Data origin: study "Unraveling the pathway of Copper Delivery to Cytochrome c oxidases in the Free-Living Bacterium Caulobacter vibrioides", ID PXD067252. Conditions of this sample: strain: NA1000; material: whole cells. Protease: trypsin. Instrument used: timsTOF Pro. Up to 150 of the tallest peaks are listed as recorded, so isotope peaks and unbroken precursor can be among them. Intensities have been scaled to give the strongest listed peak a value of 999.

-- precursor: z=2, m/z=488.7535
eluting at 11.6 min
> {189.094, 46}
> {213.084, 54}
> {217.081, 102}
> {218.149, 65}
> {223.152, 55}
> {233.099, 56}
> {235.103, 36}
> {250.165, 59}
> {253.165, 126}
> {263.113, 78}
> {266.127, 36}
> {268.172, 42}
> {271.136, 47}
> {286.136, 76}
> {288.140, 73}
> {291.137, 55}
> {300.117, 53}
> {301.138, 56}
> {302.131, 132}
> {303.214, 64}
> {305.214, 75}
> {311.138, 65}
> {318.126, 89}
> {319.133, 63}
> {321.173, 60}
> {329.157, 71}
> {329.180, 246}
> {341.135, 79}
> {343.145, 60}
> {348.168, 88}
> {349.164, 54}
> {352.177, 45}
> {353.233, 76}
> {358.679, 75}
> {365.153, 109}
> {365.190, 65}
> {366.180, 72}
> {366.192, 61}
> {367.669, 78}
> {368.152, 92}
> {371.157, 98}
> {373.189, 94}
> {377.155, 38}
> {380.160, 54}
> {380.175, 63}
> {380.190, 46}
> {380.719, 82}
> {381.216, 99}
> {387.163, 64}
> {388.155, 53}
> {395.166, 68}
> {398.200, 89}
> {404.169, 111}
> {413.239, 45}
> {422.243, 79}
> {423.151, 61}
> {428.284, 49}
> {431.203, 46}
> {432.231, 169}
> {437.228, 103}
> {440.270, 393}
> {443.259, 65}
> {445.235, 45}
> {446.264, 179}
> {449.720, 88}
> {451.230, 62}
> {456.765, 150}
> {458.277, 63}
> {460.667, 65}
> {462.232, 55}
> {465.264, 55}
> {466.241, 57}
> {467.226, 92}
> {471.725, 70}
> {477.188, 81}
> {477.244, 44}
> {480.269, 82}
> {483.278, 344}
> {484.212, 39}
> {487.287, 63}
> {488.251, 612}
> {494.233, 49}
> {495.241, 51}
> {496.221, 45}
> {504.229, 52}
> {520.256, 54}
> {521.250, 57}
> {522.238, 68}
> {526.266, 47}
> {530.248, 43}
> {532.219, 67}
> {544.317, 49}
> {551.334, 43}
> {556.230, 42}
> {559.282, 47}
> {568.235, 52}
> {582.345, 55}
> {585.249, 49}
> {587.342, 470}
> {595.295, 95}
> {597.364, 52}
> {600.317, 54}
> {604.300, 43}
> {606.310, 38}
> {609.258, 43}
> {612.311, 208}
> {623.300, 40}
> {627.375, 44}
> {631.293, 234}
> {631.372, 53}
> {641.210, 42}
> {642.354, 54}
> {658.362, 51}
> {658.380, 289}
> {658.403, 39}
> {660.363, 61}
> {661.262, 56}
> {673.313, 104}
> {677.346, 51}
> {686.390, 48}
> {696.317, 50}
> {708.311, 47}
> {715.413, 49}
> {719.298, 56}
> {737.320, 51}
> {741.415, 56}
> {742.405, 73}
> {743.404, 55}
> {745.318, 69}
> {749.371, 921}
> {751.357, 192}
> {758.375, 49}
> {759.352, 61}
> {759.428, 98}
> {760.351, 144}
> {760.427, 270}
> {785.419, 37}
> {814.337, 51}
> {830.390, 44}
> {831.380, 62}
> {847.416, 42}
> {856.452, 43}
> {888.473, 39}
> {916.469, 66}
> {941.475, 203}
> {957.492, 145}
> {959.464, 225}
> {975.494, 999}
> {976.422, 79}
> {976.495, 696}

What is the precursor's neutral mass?
Mass (neutral) 975.492 Da, computed as (m/z − 1.00728) × 2.

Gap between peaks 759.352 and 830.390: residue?
Spacing 71.038 -> alanine (A), residue mass 71.037.

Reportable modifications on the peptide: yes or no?
Nope.

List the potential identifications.
NIHEHQAK, fairly confident, 90%

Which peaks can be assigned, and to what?
218.149 is y2 | 329.180 is y3-NH3 | 348.168 is b3-NH3 | 365.190 is b3 | 366.180 is y6-H2O 2+ | 380.175 is b6 2+ | 466.241 is y4-NH3 | 494.233 is b4 | 595.295 is y5-NH3 | 612.311 is y5 | 631.293 is b5 | 749.371 is y6 | 759.352 is b6 | 830.390 is b7 | 976.495 is parent

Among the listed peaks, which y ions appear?
y2, y5 and y6.

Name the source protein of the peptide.
Succinate--CoA ligase [ADP-forming] subunit beta (sucC, B8GYZ1), residues 2 to 9.